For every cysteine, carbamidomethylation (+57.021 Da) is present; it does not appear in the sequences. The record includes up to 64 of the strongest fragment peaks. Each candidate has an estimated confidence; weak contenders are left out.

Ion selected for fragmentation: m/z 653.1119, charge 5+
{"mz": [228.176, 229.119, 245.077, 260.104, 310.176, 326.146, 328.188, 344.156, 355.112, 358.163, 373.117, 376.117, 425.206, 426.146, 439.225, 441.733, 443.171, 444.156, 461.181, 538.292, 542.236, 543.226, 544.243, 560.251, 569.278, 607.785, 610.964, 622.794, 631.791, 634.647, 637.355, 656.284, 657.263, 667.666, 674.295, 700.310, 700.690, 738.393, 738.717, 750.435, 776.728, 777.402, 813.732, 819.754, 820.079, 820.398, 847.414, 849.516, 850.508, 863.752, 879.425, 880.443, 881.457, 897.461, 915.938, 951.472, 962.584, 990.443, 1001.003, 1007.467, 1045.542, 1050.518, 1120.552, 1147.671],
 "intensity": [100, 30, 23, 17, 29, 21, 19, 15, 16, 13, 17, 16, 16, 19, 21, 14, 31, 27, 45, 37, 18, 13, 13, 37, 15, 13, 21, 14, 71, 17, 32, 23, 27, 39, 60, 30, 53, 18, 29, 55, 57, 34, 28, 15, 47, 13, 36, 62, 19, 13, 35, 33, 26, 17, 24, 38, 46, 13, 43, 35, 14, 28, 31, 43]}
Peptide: QCTAVNMEDLVVAHHEIGHIQYFMQYK
Est. probability: 0.99
Modifications: only the fixed ones; Elemental formula: C144H217N39O42S3; Calculated mass: 3260.5205 Da; Intensity explained: 46%; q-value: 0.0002; Observed mass: 3260.523 Da; Order taken from the database: Q1-A4, M7-E8, H15-H19, Q21-F23, M24-Q25, Y26-K27
Labelled peaks:
310.176: y2
569.278: y4
1007.467: y7
1120.552: y8
847.414: y13^2
915.938: y14^2
610.964: y14^3
951.472: y15^2
634.647: y15^3
1001.003: y16^2
667.666: y16^3
700.690: y17^3
738.393: y18^3
776.728: y19^3
461.181: b4
560.251: b5
674.295: b6
990.443: y7-NH3
373.117: b3-NH3
443.171: b4-H2O
444.156: b4-NH3
542.236: b5-H2O
543.226: b5-NH3
656.284: b6-H2O
657.263: b6-NH3
229.119: int DL
245.077: int ED
328.188: int DLV
358.163: int EDL
376.117: int MED

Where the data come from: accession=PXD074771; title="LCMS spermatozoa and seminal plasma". Derived from Equus caballus. Recorded for this sample: material: spermatozoa (semen pellet). Protease used: trypsin. Instrument: Q Exactive HF, HCD.